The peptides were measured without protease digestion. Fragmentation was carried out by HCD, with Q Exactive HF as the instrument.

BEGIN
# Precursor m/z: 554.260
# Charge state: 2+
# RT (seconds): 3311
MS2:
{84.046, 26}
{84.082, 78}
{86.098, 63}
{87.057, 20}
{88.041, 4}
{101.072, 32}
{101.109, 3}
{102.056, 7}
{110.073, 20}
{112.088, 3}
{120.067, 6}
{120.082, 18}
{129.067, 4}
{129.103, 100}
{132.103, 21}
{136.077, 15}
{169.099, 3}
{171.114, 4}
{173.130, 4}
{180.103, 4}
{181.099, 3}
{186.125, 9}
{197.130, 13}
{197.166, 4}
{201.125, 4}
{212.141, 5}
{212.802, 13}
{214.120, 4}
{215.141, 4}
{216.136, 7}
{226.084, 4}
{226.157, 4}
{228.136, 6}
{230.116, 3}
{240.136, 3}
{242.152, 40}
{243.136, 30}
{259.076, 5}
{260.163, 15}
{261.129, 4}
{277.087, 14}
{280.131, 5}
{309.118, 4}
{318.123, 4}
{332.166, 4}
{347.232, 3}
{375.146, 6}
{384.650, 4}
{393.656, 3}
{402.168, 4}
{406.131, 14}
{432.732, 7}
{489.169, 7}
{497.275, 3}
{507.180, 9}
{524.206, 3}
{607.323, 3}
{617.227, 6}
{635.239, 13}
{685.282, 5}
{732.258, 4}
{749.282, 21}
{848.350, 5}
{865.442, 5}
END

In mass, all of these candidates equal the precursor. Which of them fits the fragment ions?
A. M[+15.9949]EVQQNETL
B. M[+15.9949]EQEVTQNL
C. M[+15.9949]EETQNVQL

M[+15.9949]EETQNVQL, labeled C. Ion matches (b and y): 2 for A, 2 for B and 8 for C.

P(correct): 99%
Labelled peaks: 132.103 = y1 | 260.163 = y2 | 277.087 = b2 | 406.131 = b3 | 507.180 = b4 | 635.239 = b5 | 749.282 = b6 | 848.350 = b7 | 242.152 = y2-18 | 243.136 = y2-17 | 259.076 = b2-18 | 489.169 = b4-18 | 617.227 = b5-18 | 685.282 = b6-64 | 732.258 = b6-17 | 84.046 = immonium E-18 | 86.098 = immonium L/I | 87.057 = immonium N | 101.072 = immonium Q | 102.056 = immonium E